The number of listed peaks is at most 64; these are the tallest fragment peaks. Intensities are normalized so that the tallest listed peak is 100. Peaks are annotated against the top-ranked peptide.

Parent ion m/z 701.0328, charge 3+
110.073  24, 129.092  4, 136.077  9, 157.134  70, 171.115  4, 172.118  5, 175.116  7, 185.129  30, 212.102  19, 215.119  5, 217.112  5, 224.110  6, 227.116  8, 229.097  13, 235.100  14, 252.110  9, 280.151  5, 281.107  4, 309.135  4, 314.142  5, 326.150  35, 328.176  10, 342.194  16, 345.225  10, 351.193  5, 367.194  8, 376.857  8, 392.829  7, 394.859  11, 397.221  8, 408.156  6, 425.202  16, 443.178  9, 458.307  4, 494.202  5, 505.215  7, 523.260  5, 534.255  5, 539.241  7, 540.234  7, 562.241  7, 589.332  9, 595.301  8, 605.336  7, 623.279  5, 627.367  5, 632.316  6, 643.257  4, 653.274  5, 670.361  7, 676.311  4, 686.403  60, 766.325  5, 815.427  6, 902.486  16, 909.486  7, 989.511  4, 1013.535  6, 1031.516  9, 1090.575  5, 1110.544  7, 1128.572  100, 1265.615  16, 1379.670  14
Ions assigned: y1 +R = 175.116, y3 +IG = 345.225, y4 +I = 458.307, y6 +PM = 686.403, y8 +SE = 902.486, y9 +E = 1031.516, y10 +P = 1128.572, y11 +H = 1265.615, y12 +N = 1379.670, b2 +AI = 185.129, y10-H2O = 1110.544, b6-H2O = 605.336, a2 = 157.134, internal-PN = 212.102, internal-NH = 252.110, internal-PESE = 443.178, internal-PNNVNH = 676.311, immonium H = 110.073
Ranking:
* AIIPNNVNHPESEPMIIGR (0.99)
Modified residues: none
Formula: C91H149N27O28S
Mass error: -1.0 ppm
Source protein: Phosphomethylpyrimidine synthase (thiC, Q8NQW7)
Species: Corynebacterium glutamicum
Neutral mass: 2100.077 Da

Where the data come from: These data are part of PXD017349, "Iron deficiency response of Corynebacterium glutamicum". Origin (species): Corynebacterium glutamicum ATCC 13032. The sample was digested using trypsin. Acquisition was done on TripleTOF 6600.